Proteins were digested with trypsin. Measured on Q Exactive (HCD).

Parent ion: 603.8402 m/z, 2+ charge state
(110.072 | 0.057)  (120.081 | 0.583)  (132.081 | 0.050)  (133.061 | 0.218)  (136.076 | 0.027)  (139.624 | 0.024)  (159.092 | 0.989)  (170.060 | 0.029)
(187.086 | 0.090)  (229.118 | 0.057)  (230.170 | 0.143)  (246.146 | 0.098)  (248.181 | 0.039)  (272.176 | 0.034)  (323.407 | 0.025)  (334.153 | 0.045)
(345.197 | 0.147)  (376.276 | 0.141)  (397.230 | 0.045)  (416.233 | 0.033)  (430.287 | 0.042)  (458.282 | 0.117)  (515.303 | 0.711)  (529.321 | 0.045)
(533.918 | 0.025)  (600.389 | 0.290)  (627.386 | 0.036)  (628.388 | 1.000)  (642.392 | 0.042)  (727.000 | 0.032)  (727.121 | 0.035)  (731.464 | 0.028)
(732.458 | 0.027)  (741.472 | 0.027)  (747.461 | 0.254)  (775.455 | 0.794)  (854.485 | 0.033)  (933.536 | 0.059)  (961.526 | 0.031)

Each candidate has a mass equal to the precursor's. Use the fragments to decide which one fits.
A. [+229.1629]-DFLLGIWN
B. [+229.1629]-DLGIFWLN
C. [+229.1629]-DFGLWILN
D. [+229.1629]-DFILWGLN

Answer: B

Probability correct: 0.99
Interpreted peaks: 120.081: F immonium, 133.061: y1, 159.092: W immonium, 229.118: y2-NH3, 230.170: cleaved tag, 246.146: y2, 334.153: int(FW), 345.197: b1, 430.287: a2, 458.282: b2, 515.303: b3, 600.389: a4, 628.388: b4, 747.461: a5, 775.455: b5, 933.536: a6, 961.526: b6